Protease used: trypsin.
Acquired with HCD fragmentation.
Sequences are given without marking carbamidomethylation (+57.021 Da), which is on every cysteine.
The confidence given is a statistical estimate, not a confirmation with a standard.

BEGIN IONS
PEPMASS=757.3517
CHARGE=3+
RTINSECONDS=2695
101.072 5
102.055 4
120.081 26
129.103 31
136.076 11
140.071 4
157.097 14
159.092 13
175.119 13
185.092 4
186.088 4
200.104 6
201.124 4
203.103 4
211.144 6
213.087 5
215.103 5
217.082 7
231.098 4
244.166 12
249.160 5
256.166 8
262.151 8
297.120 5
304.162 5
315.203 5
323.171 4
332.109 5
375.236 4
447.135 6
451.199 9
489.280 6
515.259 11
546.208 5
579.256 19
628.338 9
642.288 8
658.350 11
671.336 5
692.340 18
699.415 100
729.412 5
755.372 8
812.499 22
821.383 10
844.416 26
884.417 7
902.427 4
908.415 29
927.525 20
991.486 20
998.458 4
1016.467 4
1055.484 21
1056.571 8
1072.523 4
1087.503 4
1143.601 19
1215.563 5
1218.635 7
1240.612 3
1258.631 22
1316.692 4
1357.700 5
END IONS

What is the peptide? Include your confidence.
ETWKDLENAQFSEIQM[Oxidation]ER [very high]

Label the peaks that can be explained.
y7 908.415
Imm-F 120.081
y7-CH4SO 844.416
y8 1055.484
y8-CH4SO 991.486
y4 579.256
y5 692.340
y1 175.119
Imm-W 159.092
y4-CH4SO 515.259
y6 821.383
y3 451.199
y5-CH4SO 628.338
b6-H2O 755.372
b5-H2O 642.288
b7-H2O 884.417
b2-H2O 213.087
y2 304.162
b10 1215.563
Imm-Q 101.072
b2 231.098
b9 1087.503
a1 102.055
b7 902.427
a2 203.103
b8 1016.467
b8-H2O 998.458

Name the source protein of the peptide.
Thiol S-methyltransferase TMT1B (TMT1B, Q6UX53, Homo sapiens), residues 207 to 224.